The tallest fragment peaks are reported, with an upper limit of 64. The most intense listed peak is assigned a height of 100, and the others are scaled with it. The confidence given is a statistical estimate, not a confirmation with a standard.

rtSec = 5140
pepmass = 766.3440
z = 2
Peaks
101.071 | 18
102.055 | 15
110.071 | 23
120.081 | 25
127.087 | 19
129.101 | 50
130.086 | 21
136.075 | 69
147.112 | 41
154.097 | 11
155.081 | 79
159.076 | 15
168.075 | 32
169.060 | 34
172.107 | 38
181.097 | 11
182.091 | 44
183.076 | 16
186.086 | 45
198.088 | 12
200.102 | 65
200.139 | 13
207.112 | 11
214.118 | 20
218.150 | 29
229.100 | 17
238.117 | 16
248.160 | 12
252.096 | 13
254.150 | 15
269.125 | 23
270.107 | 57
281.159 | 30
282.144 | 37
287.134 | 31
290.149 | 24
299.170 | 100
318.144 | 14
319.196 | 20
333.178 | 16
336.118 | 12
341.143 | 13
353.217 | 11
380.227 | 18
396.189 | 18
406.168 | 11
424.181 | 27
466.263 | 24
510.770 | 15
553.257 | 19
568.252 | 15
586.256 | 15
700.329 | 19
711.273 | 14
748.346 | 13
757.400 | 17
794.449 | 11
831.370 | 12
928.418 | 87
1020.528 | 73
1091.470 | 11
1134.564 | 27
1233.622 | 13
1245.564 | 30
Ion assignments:
147.112: y1 +K
218.150: y2 +A
333.178: y3 +D
553.257: y5 +GY
700.329: y6 +F
831.370: y7 +M
928.418: y8 +P
1091.470: y9 +Y
1245.564: y11 +PG
186.086: b2 +QG
287.134: b3 +T
129.101: y1-H2O
130.086: y1-NH3
200.139: y2-H2O
168.075: b2-H2O
169.060: b2-NH3
269.125: b3-H2O
270.107: b3-NH3
424.181: b5-NH3
586.256: b6-H2O
101.071: a1
318.144: PGY internal
336.118: GYD internal
120.081: immonium F
136.075: immonium Y
Ranked matches:
1. QGTPGYPMFGYDAK (secure, 98%)
Modified residues: none
Chemical formula: C70H98N16O21S
Monoisotopic mass: 1530.6813 Da
Precursor error: -5.1 ppm
Bond coverage: 10 of 13
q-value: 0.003
Order not shown by the fragments: Q1-G2, P4-G5, G10-Y11

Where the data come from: The proteins had been digested by trypsin. Fragmentation: HCD; instrument: Q Exactive.